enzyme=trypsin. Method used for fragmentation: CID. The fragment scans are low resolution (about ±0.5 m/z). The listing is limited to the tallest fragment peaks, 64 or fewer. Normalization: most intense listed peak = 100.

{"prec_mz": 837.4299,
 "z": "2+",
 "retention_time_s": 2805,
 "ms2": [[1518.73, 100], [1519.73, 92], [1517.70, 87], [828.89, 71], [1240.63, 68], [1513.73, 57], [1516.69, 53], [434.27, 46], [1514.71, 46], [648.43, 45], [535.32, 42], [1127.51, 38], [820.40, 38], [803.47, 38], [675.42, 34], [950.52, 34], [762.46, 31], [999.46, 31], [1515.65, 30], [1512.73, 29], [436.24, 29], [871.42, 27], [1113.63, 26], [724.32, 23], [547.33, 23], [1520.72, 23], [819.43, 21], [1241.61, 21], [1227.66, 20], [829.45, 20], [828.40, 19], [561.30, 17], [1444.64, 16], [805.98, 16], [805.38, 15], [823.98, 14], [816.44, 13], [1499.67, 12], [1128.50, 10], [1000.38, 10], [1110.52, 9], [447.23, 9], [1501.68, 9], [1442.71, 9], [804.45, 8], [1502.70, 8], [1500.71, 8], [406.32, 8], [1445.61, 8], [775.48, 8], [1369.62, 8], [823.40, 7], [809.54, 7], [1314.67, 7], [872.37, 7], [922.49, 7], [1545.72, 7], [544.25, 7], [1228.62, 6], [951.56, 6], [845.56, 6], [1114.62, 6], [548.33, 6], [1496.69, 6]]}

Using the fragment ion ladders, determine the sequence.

Precursor (2+) at m/z 837.4299: neutral mass 1672.845 Da.

y ions: C-terminus first, starting mass water plus a proton (19.018):
y(n) 447.23: +428.21 = a stretch that the mass alone does not identify
y(n) 561.30: +114.07 = N
y(n) 724.32: +163.02 = Y
y(n) 871.42: +147.10 = F
y(n) 999.46: +128.04 = Q
y(n) 1127.51: +128.05 = Q
y(n) 1240.63: +113.12 = L/I
Difference between MH+ and the last y ion: 433.22 = E with the terminal +304.21

b ladder, starting at 1.007 for a proton, read from the N-terminus:
b1 434.27: +433.26 = E with the terminal +304.21
b2 547.33: +113.06 = L/I
b3 675.42: +128.09 = Q
b4 803.47: +128.05 = Q
b5 950.52: +147.05 = F
b6 1113.63: +163.11 = Y
b7 1227.66: +114.03 = N
b8 1314.67: +87.01 = S
b9 1442.71: +128.04 = Q
b10 1499.67: +56.96 = G
The whole peptide (MH+ - H2O) lies 156.17 above the last b ion, matching R

It matches [+304.2071]-ELQQFYNSQGR, which is 1672.849 Da by calculation. Caveat: nothing in these steps tells L from I.

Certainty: very high
Marked peaks:
| m/z | ion |
|---|---|
| 828.89 | precursor-H2O++ |
| 1240.63 | y10 |
| 434.27 | b1 |
| 1127.51 | y9 |
| 803.47 | b4 |
| 675.42 | b3 |
| 950.52 | b5 |
| 999.46 | y8 |
| 436.24 | y7++ |
| 871.42 | y7 |
| 1113.63 | b6 |
| 724.32 | y6 |
| 547.33 | b2 |
| 1241.61 | y10 isotope |
| 1227.66 | b7 |
| 561.30 | y5 |
| 1499.67 | b10 |
| 1128.50 | y9 isotope |
| 1000.38 | y8 isotope |
| 1110.52 | y9-NH3 |
| 447.23 | y4 |
| 1442.71 | b9 |
| 804.45 | b4 isotope |
| 1500.71 | b10 isotope |
| 406.32 | a1 |
| 775.48 | a4 |
| 1314.67 | b8 |
| 872.37 | y7 isotope |
| 922.49 | a5 |
| 544.25 | y5-NH3 |
| 1228.62 | b7 isotope |
| 951.56 | b5 isotope |
| 1114.62 | b6 isotope |
| 548.33 | b2 isotope |